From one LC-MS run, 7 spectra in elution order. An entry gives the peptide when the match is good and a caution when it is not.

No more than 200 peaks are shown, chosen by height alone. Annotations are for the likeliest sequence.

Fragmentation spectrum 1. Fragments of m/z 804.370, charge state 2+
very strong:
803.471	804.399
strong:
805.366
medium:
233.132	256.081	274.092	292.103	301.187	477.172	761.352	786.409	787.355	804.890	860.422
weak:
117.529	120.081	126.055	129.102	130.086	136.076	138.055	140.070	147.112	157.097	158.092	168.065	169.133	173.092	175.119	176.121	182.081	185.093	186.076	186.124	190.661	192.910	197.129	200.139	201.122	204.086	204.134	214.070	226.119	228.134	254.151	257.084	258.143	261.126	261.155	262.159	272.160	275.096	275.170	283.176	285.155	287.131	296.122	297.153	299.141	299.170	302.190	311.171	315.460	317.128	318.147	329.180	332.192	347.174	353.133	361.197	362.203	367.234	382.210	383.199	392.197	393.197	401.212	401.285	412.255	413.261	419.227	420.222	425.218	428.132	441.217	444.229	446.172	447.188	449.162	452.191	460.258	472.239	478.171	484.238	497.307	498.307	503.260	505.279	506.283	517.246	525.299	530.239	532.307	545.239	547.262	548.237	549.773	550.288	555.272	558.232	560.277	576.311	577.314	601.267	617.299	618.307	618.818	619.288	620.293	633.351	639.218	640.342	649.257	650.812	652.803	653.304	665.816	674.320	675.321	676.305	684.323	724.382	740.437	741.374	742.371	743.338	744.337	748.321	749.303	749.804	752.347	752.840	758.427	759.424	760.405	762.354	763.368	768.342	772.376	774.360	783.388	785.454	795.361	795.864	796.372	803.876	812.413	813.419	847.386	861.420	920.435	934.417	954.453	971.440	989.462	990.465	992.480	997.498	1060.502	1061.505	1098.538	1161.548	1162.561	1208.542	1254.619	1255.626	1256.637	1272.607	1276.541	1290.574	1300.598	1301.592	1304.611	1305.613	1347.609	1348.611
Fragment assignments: none made
Proposed peptide: no reliable match

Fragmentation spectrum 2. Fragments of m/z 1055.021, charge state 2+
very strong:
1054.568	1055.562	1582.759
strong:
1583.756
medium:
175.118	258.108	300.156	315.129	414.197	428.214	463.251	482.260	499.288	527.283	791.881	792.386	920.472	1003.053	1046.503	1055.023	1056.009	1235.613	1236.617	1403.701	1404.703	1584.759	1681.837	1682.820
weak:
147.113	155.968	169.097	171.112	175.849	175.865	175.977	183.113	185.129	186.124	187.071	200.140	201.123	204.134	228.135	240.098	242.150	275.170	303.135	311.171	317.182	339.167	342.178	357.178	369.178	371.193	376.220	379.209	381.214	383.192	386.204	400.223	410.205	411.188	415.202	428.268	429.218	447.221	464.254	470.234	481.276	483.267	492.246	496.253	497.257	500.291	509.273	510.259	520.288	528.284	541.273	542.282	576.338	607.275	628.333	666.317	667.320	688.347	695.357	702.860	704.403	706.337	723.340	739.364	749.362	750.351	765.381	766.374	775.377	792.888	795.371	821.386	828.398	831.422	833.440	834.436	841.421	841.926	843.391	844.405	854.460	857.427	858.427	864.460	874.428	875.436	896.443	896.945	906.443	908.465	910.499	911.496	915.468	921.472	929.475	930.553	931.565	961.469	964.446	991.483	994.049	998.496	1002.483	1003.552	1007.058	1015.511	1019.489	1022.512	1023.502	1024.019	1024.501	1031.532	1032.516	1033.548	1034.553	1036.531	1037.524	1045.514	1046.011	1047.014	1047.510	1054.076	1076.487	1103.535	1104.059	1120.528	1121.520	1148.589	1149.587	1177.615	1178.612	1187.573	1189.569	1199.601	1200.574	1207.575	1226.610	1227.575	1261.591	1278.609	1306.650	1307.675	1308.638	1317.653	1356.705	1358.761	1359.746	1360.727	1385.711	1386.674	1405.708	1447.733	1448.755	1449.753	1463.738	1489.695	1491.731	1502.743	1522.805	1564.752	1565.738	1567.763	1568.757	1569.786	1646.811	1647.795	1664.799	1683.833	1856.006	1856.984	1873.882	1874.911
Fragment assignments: none made
Proposed peptide: no reliable match

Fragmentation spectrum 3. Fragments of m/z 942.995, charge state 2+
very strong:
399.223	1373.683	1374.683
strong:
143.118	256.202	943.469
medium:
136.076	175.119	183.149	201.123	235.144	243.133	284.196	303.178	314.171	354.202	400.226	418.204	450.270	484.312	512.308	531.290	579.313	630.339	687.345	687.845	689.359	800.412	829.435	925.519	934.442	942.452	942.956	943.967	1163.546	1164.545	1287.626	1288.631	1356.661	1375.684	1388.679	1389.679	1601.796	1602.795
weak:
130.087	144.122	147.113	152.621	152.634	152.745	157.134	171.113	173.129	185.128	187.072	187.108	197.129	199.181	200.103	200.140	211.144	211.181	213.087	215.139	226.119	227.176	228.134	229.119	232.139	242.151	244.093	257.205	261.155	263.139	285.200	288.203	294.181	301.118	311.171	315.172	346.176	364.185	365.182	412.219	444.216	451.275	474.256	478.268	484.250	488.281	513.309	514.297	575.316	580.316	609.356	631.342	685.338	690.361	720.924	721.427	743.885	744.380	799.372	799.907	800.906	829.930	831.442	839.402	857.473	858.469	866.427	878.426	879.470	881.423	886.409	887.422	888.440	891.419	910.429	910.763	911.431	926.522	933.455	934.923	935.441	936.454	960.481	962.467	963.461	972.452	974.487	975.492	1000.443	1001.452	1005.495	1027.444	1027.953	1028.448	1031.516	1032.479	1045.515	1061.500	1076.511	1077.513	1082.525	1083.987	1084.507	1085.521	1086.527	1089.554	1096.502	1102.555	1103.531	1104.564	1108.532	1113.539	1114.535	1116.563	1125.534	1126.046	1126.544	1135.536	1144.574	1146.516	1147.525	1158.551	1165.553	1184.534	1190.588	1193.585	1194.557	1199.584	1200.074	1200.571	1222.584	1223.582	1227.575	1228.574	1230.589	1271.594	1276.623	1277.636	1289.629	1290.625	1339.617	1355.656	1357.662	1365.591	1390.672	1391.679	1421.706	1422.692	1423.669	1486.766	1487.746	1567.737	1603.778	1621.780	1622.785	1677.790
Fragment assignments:
* 147.11 = y1 +K
* 261.16 = y2 +N
* 488.28 = y4 +NI
* 575.32 = y5 +S
* 689.36 = y6 +N
* 962.47 = y8 +C[Carbamidomethyl]I
* 1076.51 = y9 +N
* 1163.55 = y10 +S
* 1276.62 = y11 +I
* 1373.68 = y12 +P
* 687.35 = y12++
* 1486.77 = y13 +I
* 743.89 = y13++
* 1601.80 = y14 +D
* 171.11 = b1 +[Carbamidomethyl]-L
* 284.20 = b2 +I
* 399.22 = b3 +D
* 512.31 = b4 +I
* 609.36 = b5 +P
* 130.09 = y1-NH3
* 1146.52 = y10-NH3
* 1356.66 = y12-NH3
* 143.12 = a1
* 256.20 = a2
* 484.31 = a4
* 173.13 = internal IS-CO
* 183.15 = internal IP-CO
* 200.14 = internal IN-CO
* 201.12 = internal IS
* 211.14 = internal IP
* 228.13 = internal IN
* 229.12 = internal ID
* 412.22 = internal PISN
* 144.12 = a1 isotope
* 257.21 = a2 isotope
* 285.20 = b2 isotope
* 400.23 = b3 isotope
* 513.31 = b4 isotope
* 687.85 = y12++ isotope
* 690.36 = y6 isotope
* 744.38 = y13++ isotope
* 1077.51 = y9 isotope
* 1147.53 = y10-NH3 isotope
* 1164.55 = y10 isotope
* 1165.55 = y10 2nd isotope
* 1277.64 = y11 isotope
* 1357.66 = y12-NH3 isotope
* 1374.68 = y12 isotope
* 1375.68 = y12 2nd isotope
* 1602.80 = y14 isotope
Proposed peptide: [Carbamidomethyl]-LIDIPISNC[Carbamidomethyl]INSNINK (moderate)

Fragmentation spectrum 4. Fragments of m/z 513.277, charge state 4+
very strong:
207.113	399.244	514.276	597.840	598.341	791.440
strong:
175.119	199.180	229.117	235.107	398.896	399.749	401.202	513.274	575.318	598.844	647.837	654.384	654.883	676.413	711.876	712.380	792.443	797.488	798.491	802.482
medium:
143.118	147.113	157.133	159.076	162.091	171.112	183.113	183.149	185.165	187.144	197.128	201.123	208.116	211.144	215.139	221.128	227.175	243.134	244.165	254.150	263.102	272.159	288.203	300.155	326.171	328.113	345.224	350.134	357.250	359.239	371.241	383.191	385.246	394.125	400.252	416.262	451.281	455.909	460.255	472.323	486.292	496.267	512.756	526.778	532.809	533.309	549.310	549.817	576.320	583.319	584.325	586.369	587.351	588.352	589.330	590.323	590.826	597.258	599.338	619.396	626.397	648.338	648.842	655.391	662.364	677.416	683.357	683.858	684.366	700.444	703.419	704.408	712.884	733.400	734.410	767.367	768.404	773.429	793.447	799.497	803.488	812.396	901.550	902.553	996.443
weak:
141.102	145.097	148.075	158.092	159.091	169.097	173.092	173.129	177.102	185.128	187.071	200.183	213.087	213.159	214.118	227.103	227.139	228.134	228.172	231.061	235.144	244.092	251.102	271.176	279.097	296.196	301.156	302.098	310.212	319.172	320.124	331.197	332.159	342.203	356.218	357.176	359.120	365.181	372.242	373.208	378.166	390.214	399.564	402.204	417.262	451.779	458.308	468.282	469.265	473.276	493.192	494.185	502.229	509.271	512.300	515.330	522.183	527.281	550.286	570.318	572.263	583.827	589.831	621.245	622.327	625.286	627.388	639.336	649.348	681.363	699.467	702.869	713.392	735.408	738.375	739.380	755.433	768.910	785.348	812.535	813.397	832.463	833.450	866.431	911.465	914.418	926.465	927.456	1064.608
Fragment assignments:
* 147.11 = y1 +K
* 244.17 = y2 +P
* 331.20 = y3 +S
* 575.32 = y5 +PF
* 703.42 = y6 +K
* 235.14 = y6+++
* 802.48 = y7 +V
* 901.55 = y8 +V
* 451.28 = y8++
* 1064.61 = y9 +Y
* 532.81 = y9++
* 590.32 = y10++ +D
* 647.84 = y11++ +D
* 683.36 = y12++ +A
* 455.91 = y12+++
* 711.88 = y13++ +G
* 768.40 = y14++ +L
* 215.14 = b2 +IT
* 272.16 = b3 +G
* 385.25 = b4 +L
* 755.43 = b8
* 227.14 = y2-NH3
* 460.26 = y4-H2O
* 702.87 = y13-H2O++
* 197.13 = b2-H2O
* 254.15 = b3-H2O
* 187.14 = a2
* 357.25 = a4
* 244.09 = internal GAD
* 300.16 = internal GLE
* 302.10 = internal ADD
* 332.16 = internal PFS
* 356.22 = internal LEL
* 357.18 = internal LGAD
* 359.12 = internal GADD
* 378.17 = internal DYV
* 394.13 = internal DDY
* 401.20 = internal TGLE
* 493.19 = internal DDYV
* 301.16 = internal GLE isotope
* 402.20 = internal TGLE isotope
* 451.78 = y8++ isotope
* 533.31 = y9++ isotope
* 576.32 = y5 isotope
* 590.83 = y10++ isotope
* 648.34 = y11++ isotope
* 648.84 = y11++ 2nd isotope
* 649.35 = y11++ 3rd isotope
* 683.86 = y12++ isotope
* 684.37 = y12++ 2nd isotope
* 712.38 = y13++ isotope
* 712.88 = y13++ 2nd isotope
* 713.39 = y13++ 3rd isotope
* 768.91 = y14++ isotope
* 803.49 = y7 isotope
* 902.55 = y8 isotope
Proposed peptide: ITGLELGADDYVVKPFSPK picked at isotope +1 (very strong)

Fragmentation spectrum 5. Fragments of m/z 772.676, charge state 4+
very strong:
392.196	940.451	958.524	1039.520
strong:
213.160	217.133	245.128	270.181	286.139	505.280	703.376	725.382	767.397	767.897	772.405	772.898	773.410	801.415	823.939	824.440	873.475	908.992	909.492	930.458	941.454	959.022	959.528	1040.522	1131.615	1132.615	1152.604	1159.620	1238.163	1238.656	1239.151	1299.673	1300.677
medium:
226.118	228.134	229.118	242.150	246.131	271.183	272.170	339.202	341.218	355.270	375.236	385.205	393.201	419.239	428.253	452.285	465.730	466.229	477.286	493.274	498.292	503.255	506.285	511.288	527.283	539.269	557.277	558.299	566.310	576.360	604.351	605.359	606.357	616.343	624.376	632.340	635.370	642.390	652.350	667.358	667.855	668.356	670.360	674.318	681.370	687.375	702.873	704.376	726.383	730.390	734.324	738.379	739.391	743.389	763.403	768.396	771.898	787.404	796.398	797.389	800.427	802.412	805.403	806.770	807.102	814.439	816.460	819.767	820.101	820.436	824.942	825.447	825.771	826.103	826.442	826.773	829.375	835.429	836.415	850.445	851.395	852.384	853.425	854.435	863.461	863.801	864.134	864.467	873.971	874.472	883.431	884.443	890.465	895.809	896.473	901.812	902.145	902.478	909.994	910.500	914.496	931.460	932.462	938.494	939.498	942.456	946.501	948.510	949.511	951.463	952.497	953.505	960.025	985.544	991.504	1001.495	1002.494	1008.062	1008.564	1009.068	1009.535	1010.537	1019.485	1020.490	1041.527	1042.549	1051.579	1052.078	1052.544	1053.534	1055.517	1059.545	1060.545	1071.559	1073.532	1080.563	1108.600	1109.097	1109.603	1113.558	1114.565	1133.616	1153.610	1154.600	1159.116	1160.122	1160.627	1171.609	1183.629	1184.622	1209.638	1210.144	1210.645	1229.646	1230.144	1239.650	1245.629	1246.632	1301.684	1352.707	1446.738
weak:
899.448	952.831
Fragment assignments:
* 245.13 = y5++
* 674.32 = y7 +AN
* 787.40 = y8 +I
* 667.36 = y13++
* 702.87 = y14++ +A
* 767.40 = y15++ +E
* 823.94 = y16++ +L
* 873.48 = y17++ +V
* 908.99 = y18++ +A
* 958.52 = y19++ +V
* 1008.06 = y20++ +V
* 1051.58 = y21++ +S
* 1108.60 = y22++ +N
* 739.39 = y22+++
* 1159.12 = y23++ +T
* 1209.64 = y24++ +T
* 806.77 = y24+++
* 1238.16 = y25++ +G
* 825.77 = y25+++
* 863.46 = y26+++ +L
* 901.81 = y27+++ +D
* 213.16 = b2 +IV
* 270.18 = b3 +G
* 498.29 = b5 +ID
* 1071.56 = b11
* 385.21 = y8-H2O++
* 1229.65 = y25-NH3++
* 286.14 = internal GID
* 271.18 = b3 isotope
* 667.86 = y13++ isotope
* 668.36 = y13++ 2nd isotope
* 703.38 = y14++ isotope
* 767.90 = y15++ isotope
* 768.40 = y15++ 2nd isotope
* 807.10 = y24+++ isotope
* 824.44 = y16++ isotope
* 824.94 = y16++ 2nd isotope
* 825.45 = y16++ 3rd isotope
* 826.10 = y25+++ isotope
* 826.44 = y25+++ 2nd isotope
* 826.77 = y25+++ 3rd isotope
* 863.80 = y26+++ isotope
* 864.13 = y26+++ 2nd isotope
* 864.47 = y26+++ 3rd isotope
* 873.97 = y17++ isotope
* 874.47 = y17++ 2nd isotope
* 902.15 = y27+++ isotope
* 902.48 = y27+++ 2nd isotope
* 909.49 = y18++ isotope
* 909.99 = y18++ 2nd isotope
* 910.50 = y18++ 3rd isotope
* 959.02 = y19++ isotope
* 959.53 = y19++ 2nd isotope
* 960.03 = y19++ 3rd isotope
* 1008.56 = y20++ isotope
* 1009.07 = y20++ 2nd isotope
* 1052.08 = y21++ isotope
* 1109.10 = y22++ isotope
* 1109.60 = y22++ 2nd isotope
* 1159.62 = y23++ isotope
* 1160.12 = y23++ 2nd isotope
* 1160.63 = y23++ 3rd isotope
* 1210.14 = y24++ isotope
* 1210.65 = y24++ 2nd isotope
* 1230.14 = y25-NH3++ isotope
* 1238.66 = y25++ isotope
* 1239.15 = y25++ 2nd isotope
* 1239.65 = y25++ 3rd isotope
Proposed peptide: IVGIDLGTTNSVVAVLEAGRPHVIANAEGGR picked at isotope +2 (very strong)

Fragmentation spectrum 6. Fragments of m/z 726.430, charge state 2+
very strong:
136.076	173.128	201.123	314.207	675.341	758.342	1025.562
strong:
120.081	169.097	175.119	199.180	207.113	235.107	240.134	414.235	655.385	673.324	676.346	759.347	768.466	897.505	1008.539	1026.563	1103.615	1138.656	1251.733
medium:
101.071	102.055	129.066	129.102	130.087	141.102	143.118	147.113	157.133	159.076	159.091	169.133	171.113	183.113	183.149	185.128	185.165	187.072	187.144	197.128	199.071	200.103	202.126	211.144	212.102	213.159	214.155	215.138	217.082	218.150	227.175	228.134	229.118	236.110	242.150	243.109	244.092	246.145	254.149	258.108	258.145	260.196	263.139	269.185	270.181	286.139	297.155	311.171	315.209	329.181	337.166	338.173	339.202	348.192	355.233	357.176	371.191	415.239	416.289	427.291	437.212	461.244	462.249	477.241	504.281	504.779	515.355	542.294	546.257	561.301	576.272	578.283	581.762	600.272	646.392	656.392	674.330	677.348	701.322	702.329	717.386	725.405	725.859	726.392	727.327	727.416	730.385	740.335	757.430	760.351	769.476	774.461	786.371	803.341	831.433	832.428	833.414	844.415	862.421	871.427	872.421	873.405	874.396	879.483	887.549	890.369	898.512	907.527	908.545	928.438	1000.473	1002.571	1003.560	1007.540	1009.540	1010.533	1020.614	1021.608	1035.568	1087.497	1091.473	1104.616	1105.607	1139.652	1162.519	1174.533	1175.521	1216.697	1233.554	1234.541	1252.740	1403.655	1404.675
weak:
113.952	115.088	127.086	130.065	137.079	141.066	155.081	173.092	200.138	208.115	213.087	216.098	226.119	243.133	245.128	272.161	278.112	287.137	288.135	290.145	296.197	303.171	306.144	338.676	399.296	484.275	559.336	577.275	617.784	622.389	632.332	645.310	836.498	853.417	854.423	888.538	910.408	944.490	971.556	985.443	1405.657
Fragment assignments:
* 147.11 = y1 +K
* 218.15 = y2 +A
* 542.29 = y5 +N[Ammonia-loss]NI
* 655.39 = y6 +I
* 768.47 = y7 +L
* 897.51 = y8 +E
* 1025.56 = y9 +Q
* 1138.66 = y10 +I
* 1251.73 = y11 +L
* 201.12 = b2 +TV
* 314.21 = b3 +L
* 427.29 = b4 +I
* 129.10 = y1-H2O
* 130.09 = y1-NH3
* 200.14 = y2-H2O
* 1008.54 = y9-NH3
* 504.28 = y9-H2O++
* 183.11 = b2-H2O
* 296.20 = b3-H2O
* 1103.62 = b10-H2O
* 1216.70 = b11-H2O
* 173.13 = a2
* 399.30 = a4
* 355.23 = internal LIQ
* 371.19 = internal IQE
* 484.28 = internal LIQE
* 101.07 = imm. Q
* 102.06 = imm. E
* 202.13 = b2 isotope
* 315.21 = b3 isotope
* 504.78 = y9-H2O++ isotope
* 656.39 = y6 isotope
* 769.48 = y7 isotope
* 898.51 = y8 isotope
* 1009.54 = y9-NH3 isotope
* 1026.56 = y9 isotope
* 1104.62 = b10-H2O isotope
* 1139.65 = y10 isotope
* 1252.74 = y11 isotope
Proposed peptide: TVLIQELIN[Ammonia-loss]NIAK (very weak); TVLIQELINN[Ammonia-loss]IAK (very weak)

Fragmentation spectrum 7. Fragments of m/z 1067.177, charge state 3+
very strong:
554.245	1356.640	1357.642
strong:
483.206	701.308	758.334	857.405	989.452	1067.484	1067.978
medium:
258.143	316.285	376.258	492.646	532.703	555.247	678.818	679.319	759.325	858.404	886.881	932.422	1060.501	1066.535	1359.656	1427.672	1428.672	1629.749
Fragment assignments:
* 932.42 = y10
* 989.45 = y11 +G
* 1060.50 = y12 +A
* 1356.64 = y16
* 678.82 = y16++
* 1427.67 = y17 +A
* 1629.75 = y19 +MA
* 483.21 = b4
* 554.25 = b5 +A
* 701.31 = b6 +F
* 758.33 = b7 +G
* 857.41 = b8 +V
* 258.14 = y2-H2O
* 555.25 = b5 isotope
* 679.32 = y16++ isotope
* 858.40 = b8 isotope
* 1357.64 = y16 isotope
* 1428.67 = y17 isotope
Proposed peptide: Q[Ammonia-loss]IEEAFGVSAAASAGVVMAAPGAAAGGGGGEVAEEK (very weak)

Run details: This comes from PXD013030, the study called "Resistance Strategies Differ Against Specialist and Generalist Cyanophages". Sample conditions: organism: Synechococcus; treatment: cyanophage infection. Protease for the digest: trypsin. Mass spectrometer: Q Exactive. Fragmentation method: HCD.